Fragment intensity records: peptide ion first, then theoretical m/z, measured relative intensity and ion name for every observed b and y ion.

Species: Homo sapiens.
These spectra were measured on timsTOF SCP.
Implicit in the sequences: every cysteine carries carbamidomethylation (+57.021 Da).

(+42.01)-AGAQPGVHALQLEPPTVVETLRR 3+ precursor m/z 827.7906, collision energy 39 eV
242.11 25 b(3)
370.17 29 b(4)
467.22 35 b(5)
487.29 4 y(8)^2
535.82 8 y(9)^2
536.78 41 b(11)^2
545.35 33 y(4)
584.35 100 y(10)^2
648.87 18 y(11)^2
760.37 39 b(8)
930.03 24 y(16)^2
944.49 53 b(10)
1008.07 36 y(18)^2
1056.60 36 y(19)^2
1070.63 31 y(9)
1154.13 31 b(22)^2
1184.66 24 y(22)^2

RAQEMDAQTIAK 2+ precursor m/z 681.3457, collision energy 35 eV
331.23 46 y(3)
432.28 100 y(4)
485.25 54 b(4)
560.34 32 y(5)
616.29 40 b(5)
631.38 61 y(6)
731.31 76 b(6)
802.35 60 b(7)
930.41 65 b(8)
1031.46 61 b(9)
1144.54 47 b(10)
1215.58 55 b(11)

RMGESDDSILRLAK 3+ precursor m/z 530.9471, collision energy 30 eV
331.23 64 y(3)
400.77 100 y(7)^2
458.28 77 y(8)^2
474.21 74 b(4)
487.34 62 y(4)
561.24 70 b(5)
600.42 54 y(5)
630.80 86 b(11)^2
676.27 50 b(6)
687.35 88 b(12)^2
713.50 63 y(6)
722.86 64 b(13)^2
791.30 62 b(7)
800.54 19 y(7)
878.33 62 b(8)
915.56 44 y(8)

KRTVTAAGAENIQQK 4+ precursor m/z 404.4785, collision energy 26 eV
393.24 100 b(8)^2
485.32 34 b(4)
516.31 80 y(4)
630.36 51 y(5)
657.40 67 b(6)
785.46 36 b(8)

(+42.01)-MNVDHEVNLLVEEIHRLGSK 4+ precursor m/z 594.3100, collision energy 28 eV
288.10 100 b(2)
404.25 56 y(4)
534.79 87 y(9)^2
560.35 41 y(5)
584.33 79 y(10)^2
640.87 45 y(11)^2
697.41 58 y(6)
754.43 76 y(13)^2
939.54 61 y(8)
981.41 50 b(8)

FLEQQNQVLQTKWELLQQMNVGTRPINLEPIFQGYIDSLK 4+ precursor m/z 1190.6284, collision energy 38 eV
347.23 59 y(3)
390.20 84 b(3)
535.78 100 y(9)^2
640.85 87 y(11)^2
705.37 73 y(12)^2
795.42 46 y(7)
923.48 31 y(8)
924.00 55 y(16)^2
1064.07 53 b(17)^2
1081.09 34 y(19)^2
1128.09 74 b(18)^2
1187.64 29 y(21)^2
1193.61 39 b(19)^2
1280.69 25 y(11)
1558.83 5 y(27)^2

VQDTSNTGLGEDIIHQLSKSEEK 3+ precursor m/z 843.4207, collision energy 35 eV
228.13 46 b(2)
343.16 57 b(3)
444.21 100 b(4)
492.23 32 y(4)
543.28 66 y(9)^2
645.28 63 b(6)
746.33 40 b(7)
806.91 27 y(14)^2
854.91 71 b(16)^2
863.45 39 y(15)^2
891.97 33 y(16)^2
942.49 70 y(17)^2
999.51 64 y(18)^2
1043.03 34 y(19)^2
1093.55 49 y(20)^2
1151.06 52 y(21)^2

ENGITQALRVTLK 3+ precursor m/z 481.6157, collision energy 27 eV
301.11 74 b(3)
515.32 96 y(9)^2
571.87 77 y(10)^2
600.38 100 y(11)^2
616.41 64 y(5)
648.87 49 b(12)^2
657.40 71 y(12)^2
729.50 64 y(6)
800.54 59 y(7)

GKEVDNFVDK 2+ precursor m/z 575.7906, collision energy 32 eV
262.14 100 y(2)
315.17 52 b(3)
361.21 39 y(3)
414.23 45 b(4)
508.28 40 y(4)
529.26 22 b(5)
622.32 30 y(5)
643.30 14 b(6)
737.35 87 y(6)
790.37 14 b(7)
836.41 44 y(7)
889.44 32 b(8)
965.46 92 y(8)
1004.47 24 b(9)

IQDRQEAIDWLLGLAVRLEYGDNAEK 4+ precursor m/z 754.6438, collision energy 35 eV
321.17 81 b(5)^2
347.19 51 y(3)
385.69 67 b(6)^2
628.31 90 b(10)^2
647.33 82 y(11)^2
682.84 88 y(12)^2
684.85 100 b(11)^2
739.39 78 y(13)^2
767.90 83 y(14)^2
770.38 49 b(6)
796.35 83 y(7)
824.44 79 y(15)^2
841.42 60 b(7)
880.98 98 y(16)^2
954.50 59 b(8)
974.02 42 y(17)^2
1031.53 66 y(18)^2
1069.53 41 b(9)

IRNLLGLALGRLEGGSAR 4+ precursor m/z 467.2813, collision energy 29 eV
384.24 50 b(3)
447.23 53 y(5)
451.74 58 y(9)^2
497.32 80 b(4)
508.29 100 y(10)^2
543.80 76 y(11)^2
576.27 42 y(6)
600.35 36 y(12)^2
610.40 60 b(5)
628.86 7 y(13)^2
667.42 77 b(6)
685.40 37 y(14)^2
689.36 73 y(7)
780.51 76 b(7)
851.55 26 b(8)

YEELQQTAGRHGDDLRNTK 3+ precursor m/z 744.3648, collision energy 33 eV
293.11 100 b(2)
373.71 35 y(6)^2
422.16 50 b(3)
535.24 67 b(4)
631.39 57 y(5)
746.42 69 y(6)
784.90 58 y(14)^2
800.85 85 b(14)^2
848.93 52 y(15)^2
918.46 22 y(8)